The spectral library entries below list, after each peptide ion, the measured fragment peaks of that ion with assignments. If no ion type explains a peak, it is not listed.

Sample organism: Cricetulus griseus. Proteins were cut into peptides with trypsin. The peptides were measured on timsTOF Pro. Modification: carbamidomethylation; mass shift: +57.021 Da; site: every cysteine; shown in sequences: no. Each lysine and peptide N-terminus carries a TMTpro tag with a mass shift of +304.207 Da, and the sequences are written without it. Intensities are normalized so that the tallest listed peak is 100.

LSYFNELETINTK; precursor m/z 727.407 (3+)
120.082 100 Imm-F
136.074 50 Imm-Y
215.139 5 int. TI
418.301 5 b1
451.320 12 y1
505.329 18 b2
552.367 19 y2
640.395 6 a3
649.382 17 y3-NH3
666.407 44 y3
668.391 56 b3
779.491 13 y4
787.466 9 a4
815.459 43 b4
880.543 11 y5
929.504 27 b5
991.574 6 y6-H2O
1009.572 5 y6
1058.547 53 b6
ID confidence: 99%

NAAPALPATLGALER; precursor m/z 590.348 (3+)
175.120 26 y1
187.145 31 int. TL-CO
197.130 6 int. TL-H2O
215.141 12 int. TL
391.261 6 a1
400.220 6 y3-NH3
419.259 29 b1
462.300 21 a2
490.294 63 b2
533.337 20 a3
545.304 23 y5
561.329 100 b3
658.387 27 b4
701.424 25 a5
729.421 47 b5
759.432 31 y7
830.474 25 y8
927.526 80 y9
1040.612 7 y10
ID confidence: 99%

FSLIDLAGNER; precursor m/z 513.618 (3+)
305.214 17 whole tag
424.286 19 a1
452.283 52 b1
475.225 22 y4
521.306 10 b2-H2O
539.313 100 b2
546.261 60 y5
624.401 20 a3
652.398 31 b3
659.347 38 y6
774.371 69 y7
ID confidence: 99%

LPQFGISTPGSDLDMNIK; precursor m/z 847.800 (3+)
120.082 99 Imm-F
357.140 17 int. PGSD
390.303 11 a1
418.299 82 b1
451.319 51 y1
564.405 27 y2
585.247 26 int. PGSDLD
643.408 100 b3
678.444 42 y3
762.477 12 a4
790.477 30 b4
809.485 36 y4
924.512 32 y5
932.589 11 a6
960.582 34 b6
1029.602 10 b7-H2O
1047.613 18 b7
1130.646 9 b8-H2O
1148.664 13 b8
1393.735 66 y10
ID confidence: 99%